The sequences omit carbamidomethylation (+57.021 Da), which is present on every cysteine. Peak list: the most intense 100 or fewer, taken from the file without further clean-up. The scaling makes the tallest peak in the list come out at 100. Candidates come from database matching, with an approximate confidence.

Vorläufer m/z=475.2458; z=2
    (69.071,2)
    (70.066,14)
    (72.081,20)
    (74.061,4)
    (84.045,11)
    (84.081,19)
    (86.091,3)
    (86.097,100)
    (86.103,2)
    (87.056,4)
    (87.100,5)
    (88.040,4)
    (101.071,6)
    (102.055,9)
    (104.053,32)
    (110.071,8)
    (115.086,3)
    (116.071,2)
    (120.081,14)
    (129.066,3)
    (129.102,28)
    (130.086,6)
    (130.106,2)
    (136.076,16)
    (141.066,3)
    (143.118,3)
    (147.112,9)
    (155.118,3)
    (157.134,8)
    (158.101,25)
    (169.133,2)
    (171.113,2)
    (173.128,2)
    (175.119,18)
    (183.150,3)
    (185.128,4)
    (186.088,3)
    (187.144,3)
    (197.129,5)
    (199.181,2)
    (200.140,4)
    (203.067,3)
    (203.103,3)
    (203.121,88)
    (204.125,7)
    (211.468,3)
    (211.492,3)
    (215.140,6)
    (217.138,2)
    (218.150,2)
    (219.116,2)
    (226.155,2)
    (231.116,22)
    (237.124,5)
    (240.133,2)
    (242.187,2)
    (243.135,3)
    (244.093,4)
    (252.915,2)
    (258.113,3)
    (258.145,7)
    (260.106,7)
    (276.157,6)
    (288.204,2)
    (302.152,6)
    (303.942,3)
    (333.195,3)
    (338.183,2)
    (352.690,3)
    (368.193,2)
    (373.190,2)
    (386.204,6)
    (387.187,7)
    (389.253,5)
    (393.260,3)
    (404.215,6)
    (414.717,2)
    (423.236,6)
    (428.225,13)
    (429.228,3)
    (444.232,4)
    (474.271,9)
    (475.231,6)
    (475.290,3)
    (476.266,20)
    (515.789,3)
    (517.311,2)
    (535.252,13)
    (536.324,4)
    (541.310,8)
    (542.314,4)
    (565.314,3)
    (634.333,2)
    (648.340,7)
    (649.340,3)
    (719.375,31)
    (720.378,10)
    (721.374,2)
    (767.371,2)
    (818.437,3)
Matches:
* MVALMQEK - 99%
Mods: none
Elemental formula: C40H72N10O12S2
Theoretical neutral mass: 948.4773 Da
Mass error: -0.2 ppm
Intensity explained: 61%
Bonds covered: 7 of 7
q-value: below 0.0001
Observed mass: 948.477 Da
Peak assignments: Imm-L/I 86.097 | a2 203.121 | Imm-M 104.053 | y6 719.375 | y1-18 129.102 | b2 231.116 | Imm-V 72.081 | Imm-K-17 84.081 | y4 535.252 | Imm-E-18 84.045 | y6 13C 720.378 | y1 147.112 | Imm-E 102.055 | int AL-28 157.134 | y5 648.340 | y3-17 387.187 | int MQ 260.106 | y2-18 258.145 | a2 13C 204.125 | b3 302.152 | y3 404.215 | y3-18 386.204 | y2 276.157 | Imm-Q 101.071 | y1-17 130.086 | Imm-L/I 13C 87.100 | int AL 185.128 | int VA-28 143.118 | y5 13C 649.340 | y7 818.437 | int LMQ 373.190 | int VA 171.113 | y1-18 13C 130.106

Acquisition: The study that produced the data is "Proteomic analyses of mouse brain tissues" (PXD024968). This one is from Mus musculus. The sample was digested using trypsin. How were the spectra acquired? On Q Exactive HF, using HCD.